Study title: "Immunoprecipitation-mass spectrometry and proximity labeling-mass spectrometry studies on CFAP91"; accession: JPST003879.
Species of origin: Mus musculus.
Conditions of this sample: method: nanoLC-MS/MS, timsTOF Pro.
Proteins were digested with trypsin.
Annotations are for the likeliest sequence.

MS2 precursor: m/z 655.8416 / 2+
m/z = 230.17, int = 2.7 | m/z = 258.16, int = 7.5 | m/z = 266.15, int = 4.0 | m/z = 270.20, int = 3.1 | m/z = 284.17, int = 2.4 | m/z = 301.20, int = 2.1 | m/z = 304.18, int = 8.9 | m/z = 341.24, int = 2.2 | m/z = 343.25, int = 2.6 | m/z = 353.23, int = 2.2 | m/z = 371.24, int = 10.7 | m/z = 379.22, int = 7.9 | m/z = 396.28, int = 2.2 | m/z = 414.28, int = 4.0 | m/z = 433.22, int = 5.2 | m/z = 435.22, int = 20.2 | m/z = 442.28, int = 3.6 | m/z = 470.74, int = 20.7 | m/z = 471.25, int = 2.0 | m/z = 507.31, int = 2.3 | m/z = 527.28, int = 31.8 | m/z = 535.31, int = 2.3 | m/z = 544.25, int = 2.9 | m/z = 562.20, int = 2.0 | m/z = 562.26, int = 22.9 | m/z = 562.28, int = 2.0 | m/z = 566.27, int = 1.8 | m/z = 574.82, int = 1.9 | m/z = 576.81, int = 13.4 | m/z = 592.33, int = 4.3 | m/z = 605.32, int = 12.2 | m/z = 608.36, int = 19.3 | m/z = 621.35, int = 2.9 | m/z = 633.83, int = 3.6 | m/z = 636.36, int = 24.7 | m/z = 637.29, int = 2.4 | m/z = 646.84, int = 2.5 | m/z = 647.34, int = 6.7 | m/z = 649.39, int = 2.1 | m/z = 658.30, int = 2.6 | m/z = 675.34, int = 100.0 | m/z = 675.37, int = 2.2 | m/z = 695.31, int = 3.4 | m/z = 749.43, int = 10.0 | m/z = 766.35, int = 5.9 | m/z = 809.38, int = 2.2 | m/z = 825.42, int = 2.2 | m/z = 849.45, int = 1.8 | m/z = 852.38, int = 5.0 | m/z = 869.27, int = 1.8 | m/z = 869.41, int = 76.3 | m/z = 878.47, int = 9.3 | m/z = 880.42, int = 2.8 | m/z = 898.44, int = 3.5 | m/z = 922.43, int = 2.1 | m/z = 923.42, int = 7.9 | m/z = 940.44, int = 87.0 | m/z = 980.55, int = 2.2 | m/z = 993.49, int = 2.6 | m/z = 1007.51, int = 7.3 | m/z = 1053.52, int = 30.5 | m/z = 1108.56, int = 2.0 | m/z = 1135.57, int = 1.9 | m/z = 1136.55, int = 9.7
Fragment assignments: y4 (562.26), y5 +L (675.34), y6 +H(cam) (869.41), y7 +A (940.44), y8 +L (1053.52), y9++ +V (576.81), y10++ +G (605.32), b6 (636.36), b7 +L (749.43), b8 +E (878.47), b9 +E (1007.51), b10 +E (1136.55), y5-NH3 (658.30), y6-NH3 (852.38), y7-H2O (922.43), y7-NH3 (923.42), y9-NH3 (1135.57), a10 (1108.56), prec-H2O++ (646.84), prec-NH3++ (647.34)
Proposed peptides: {"TGVLAH(cam)LEEER": "90%"}
Calculated monoisotopic mass: 1309.6626 Da
Precursor mass error: +4.6 ppm
Share of listed intensity explained: 66%
Bonds covered: 10 of 10
From protein: Myosin-11 (Myh11, O08638)
Location: 772-782
Organism: Mus musculus
Observed mass: 1309.669 Da
Order not shown by the fragments: none